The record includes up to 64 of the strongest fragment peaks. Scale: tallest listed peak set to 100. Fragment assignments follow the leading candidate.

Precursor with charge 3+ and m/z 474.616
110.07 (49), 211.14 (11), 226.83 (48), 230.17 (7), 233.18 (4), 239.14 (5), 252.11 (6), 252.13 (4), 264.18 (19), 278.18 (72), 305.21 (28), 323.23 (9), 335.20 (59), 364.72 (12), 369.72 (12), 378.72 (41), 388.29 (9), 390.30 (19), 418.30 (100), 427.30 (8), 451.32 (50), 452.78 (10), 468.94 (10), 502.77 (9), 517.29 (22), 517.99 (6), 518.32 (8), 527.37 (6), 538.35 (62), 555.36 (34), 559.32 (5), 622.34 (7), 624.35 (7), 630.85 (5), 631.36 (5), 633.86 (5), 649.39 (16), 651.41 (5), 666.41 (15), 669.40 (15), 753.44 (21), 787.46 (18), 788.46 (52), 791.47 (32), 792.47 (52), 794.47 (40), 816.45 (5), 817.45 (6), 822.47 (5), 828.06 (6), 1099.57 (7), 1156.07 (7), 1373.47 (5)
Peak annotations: 110.07 [imm H]; 252.11 [int(HN)]; 278.18 [b(2)(2+)]; 305.21 [whole tag]; 335.20 [b(3)(2+)]; 369.72 [b(4)-18(2+)]; 378.72 [b(4)(2+)]; 390.30 [a(1)]; 418.30 [b(1)]; 451.32 [y(1)]; 468.94 [p-17(3+)]; 502.77 [y(6)(2+)]; 527.37 [a(2)]; 538.35 [y(2)]; 555.36 [b(2)]; 649.39 [y(3)-17]; 666.41 [y(3)]; 669.40 [b(3)]; 753.44 [y(4)]
First choice: [TMTpro]-IHNSQSK[TMTpro]
Chance of being right: 99%
Next best: none close
PTMs: a TMTpro tag on the N-terminus and a TMTpro tag on K7
Intensity explained: 58%
Backbone bonds with an ion: 6 of 6
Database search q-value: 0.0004
Source protein: Cysteine--tRNA ligase (cysS, Q6MKR7)
Position in protein: 4-10
Observed mass: 1420.826 Da

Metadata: In terms of species, the sample is from Bdellovibrio bacteriovorus HD100. Experimental condition: strain: HD100 and K-12 MG1655; material: cell pellet; genotype: wild type; medium: Ca/HEPES buffer. Enzyme: trypsin. Acquired on Orbitrap Fusion Lumos.